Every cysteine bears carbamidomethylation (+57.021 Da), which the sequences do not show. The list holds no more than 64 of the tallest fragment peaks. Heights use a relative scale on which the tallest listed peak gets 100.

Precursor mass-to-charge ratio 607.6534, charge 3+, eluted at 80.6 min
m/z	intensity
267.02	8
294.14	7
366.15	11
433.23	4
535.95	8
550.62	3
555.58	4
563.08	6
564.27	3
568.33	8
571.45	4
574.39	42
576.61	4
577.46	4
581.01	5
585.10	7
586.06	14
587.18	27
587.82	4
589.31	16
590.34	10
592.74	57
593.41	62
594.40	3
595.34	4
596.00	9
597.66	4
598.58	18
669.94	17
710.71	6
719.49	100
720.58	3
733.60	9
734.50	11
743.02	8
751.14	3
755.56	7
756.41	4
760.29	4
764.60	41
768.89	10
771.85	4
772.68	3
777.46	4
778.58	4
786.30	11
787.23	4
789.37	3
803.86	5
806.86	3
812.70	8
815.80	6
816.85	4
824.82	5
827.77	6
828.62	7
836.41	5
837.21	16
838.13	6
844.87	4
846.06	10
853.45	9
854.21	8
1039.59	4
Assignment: (carb)-GPSVVDVMTAGAHGVPRK, probable
PTMs: carbamylation on the N-terminus
Theoretical neutral mass: 1819.9363 Da
Intensity explained: 32%
Cleavages seen: 6 of 17
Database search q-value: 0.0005
Protein: Aryl-phospho-beta-D-glucosidase BglA (bglA, P42973)
Residues: 29-46
Protein's organism: Bacillus subtilis
Order not shown by the fragments: D6-G11, A12-K18
Fragment assignments: [(764.60, "y7"), (669.94, "y13(2+)"), (719.49, "y14(2+) +V"), (768.89, "y15(2+) +V"), (812.70, "y16(2+) +S"), (574.39, "y17(3+) +P"), (366.15, "b4-18")]

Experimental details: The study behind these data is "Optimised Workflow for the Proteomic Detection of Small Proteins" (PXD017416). The sample analysed here came from Bacillus subtilis subsp. subtilis str. 168. The sample: strain: 168 trp+; material: cells; extract: Lys-C digest; method: LTQ Orbitrap Elite, CID. Fragmentation type: CID. Fragment tolerance: 0.5 m/z.